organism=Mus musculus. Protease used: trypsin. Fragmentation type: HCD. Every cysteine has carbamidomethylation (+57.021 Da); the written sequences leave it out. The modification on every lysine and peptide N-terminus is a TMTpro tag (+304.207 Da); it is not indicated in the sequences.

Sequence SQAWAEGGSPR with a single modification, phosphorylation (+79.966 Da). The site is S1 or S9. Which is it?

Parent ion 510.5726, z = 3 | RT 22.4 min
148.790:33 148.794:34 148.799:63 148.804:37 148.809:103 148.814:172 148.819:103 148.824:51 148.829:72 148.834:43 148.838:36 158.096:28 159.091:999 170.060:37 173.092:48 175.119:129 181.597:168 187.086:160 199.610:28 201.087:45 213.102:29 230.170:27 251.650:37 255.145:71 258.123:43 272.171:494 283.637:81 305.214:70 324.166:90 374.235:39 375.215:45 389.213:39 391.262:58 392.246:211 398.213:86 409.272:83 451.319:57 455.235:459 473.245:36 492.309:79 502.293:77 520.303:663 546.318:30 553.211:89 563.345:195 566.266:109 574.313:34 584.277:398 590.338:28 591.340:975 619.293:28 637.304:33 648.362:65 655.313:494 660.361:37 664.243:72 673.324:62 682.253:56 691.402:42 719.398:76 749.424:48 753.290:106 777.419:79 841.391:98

For b1 at 392.246, b2 at 520.303 and b3 at 591.340, S9 gives a match and placement on S1 gives none. Result: site S9, SQAWAEGGS[Phospho]PR.

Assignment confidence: 99%
Peak assignments:
immonium W: 159.091
b3: 591.340
b2: 520.303
y2: 272.171
y7-H3PO4: 655.313
y5-H3PO4: 455.235
y6-H3PO4: 584.277
b1: 392.246
a3: 563.345
y1: 175.119
y7: 753.290
y8-H3PO4: 841.391
y5: 553.211
y4-H3PO4: 398.213
b4: 777.419
a2: 492.309
b2-H2O: 502.293
y6-H2O: 664.243
y2-NH3: 255.145
tag ion: 305.214
y6: 682.253
a4: 749.424
internal-AE-CO: 173.092
internal-AE: 201.087
internal-AW: 258.123
b3-NH3: 574.313
y4-H3PO4²⁺: 199.610